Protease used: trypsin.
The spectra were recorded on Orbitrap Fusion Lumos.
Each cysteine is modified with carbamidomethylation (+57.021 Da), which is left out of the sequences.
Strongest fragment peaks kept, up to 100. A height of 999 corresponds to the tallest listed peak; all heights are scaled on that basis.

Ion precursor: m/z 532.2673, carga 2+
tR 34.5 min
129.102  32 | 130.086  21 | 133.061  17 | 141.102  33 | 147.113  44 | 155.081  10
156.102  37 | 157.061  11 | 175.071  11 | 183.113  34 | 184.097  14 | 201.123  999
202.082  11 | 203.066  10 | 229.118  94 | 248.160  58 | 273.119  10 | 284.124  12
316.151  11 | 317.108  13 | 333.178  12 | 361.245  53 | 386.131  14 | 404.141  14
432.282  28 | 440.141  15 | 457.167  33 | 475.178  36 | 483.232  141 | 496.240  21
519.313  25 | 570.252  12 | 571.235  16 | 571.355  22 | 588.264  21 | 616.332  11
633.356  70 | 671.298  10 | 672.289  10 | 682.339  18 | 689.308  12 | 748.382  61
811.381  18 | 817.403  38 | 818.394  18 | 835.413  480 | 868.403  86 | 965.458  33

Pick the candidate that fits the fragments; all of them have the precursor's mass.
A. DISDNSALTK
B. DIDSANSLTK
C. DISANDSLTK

Option A: DISDNSALTK.

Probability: 99%
Fragment ions: y1-H2O (129.102), y1-NH3 (130.086), y1 (147.113), SD-CO internal (175.071), a2 (201.123), NS internal (202.082), SD internal (203.066), b2 (229.118), y2 (248.160), NSA internal (273.119), b3 (316.151), SDN internal (317.108), y3 (361.245), SDNS internal (404.141), y4 (432.282), y5 (519.313), y6-NH3 (616.332), y6 (633.356), y7 (748.382), y8-H2O (817.403), y8-NH3 (818.394), y8 (835.413)